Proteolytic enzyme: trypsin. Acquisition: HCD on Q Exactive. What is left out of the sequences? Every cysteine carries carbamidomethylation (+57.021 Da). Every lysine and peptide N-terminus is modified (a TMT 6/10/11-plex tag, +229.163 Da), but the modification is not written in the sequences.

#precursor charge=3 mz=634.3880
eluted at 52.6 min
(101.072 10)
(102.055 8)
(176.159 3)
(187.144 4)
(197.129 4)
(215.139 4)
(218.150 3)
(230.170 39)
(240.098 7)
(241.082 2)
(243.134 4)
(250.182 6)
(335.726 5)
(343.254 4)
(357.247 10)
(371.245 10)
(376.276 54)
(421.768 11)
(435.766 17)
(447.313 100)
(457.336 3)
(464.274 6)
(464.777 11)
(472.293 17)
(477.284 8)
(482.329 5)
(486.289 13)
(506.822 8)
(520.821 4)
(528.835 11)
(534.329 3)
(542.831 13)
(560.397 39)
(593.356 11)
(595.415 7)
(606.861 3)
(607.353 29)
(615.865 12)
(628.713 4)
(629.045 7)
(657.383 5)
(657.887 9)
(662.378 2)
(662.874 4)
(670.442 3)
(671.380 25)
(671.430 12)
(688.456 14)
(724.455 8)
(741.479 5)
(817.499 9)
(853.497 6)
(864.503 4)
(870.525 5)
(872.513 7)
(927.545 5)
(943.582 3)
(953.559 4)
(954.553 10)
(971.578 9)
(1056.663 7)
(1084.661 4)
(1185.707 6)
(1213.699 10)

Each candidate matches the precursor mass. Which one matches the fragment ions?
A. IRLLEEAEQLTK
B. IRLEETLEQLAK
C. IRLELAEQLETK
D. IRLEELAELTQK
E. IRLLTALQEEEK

IRLEETLEQLAK, listed as B.

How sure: secure, 99%
What each peak is:
- 376.276: y1
- 447.313: y2
- 560.397: y3
- 688.456: y4
- 817.499: y5
- 343.254: b1
- 250.182: b2^2
- 741.479: b4
- 371.245: b4^2
- 870.525: b5
- 435.766: b5^2
- 971.578: b6
- 486.289: b6^2
- 1084.661: b7
- 542.831: b7^2
- 1213.699: b8
- 607.353: b8^2
- 671.380: b9^2
- 670.442: y4-18
- 671.430: y4-17
- 482.329: b2-17
- 595.415: b3-17
- 724.455: b4-17
- 853.497: b5-17
- 953.559: b6-18
- 954.553: b6-17
- 477.284: b6-18^2
- 662.378: b9-18^2
- 662.874: b9-17^2
- 943.582: a6
- 1056.663: a7
- 1185.707: a8
- 628.713: precursor-17^3
- 187.144: internal TL-28
- 197.129: internal TL-18
- 215.139: internal TL
- 243.134: internal LE
- 101.072: immonium Q
- 102.055: immonium E
- 230.170: tag ion
- 629.045: precursor-17^3 iso1